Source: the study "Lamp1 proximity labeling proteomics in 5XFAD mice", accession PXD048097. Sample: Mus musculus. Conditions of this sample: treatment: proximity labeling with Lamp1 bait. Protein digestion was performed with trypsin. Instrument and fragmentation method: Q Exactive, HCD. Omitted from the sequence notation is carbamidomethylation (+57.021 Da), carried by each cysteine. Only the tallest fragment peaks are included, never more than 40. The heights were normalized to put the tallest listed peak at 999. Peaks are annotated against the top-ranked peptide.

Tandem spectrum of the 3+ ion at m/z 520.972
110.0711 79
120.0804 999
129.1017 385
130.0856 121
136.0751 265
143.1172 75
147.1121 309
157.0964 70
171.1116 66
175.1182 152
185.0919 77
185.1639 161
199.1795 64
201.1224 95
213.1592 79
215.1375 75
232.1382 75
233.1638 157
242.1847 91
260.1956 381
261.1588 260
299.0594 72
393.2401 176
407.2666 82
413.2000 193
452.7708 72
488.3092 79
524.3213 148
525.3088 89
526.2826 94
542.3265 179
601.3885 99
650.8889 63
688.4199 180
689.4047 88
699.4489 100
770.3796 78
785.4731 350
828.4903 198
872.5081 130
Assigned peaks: 120.0804 [F immonium], 129.1017 [y1-H2O], 130.0856 [y1-NH3], 147.1121 [y1], 157.0964 [SP-CO internal], 185.0919 [SP internal], 201.1224 [SI internal], 242.1847 [b2], 260.1956 [y2], 393.2401 [y7^2], 413.2000 [PSID internal], 488.3092 [y4], 524.3213 [b5-H2O], 526.2826 [PSIDI internal], 542.3265 [b5], 601.3885 [y5], 688.4199 [y6], 785.4731 [y7], 872.5081 [y8]
Top hit: KLAQTFSPSIDILK, 99%
Modifications: none | Monoisotopic mass: 1559.8923 Da | Cleavages seen: 9 of 13 | From protein: Threonine synthase-like 1 (Thnsl1, Q8BH55) | Location: 555-568 | Neutral mass: 1559.894 Da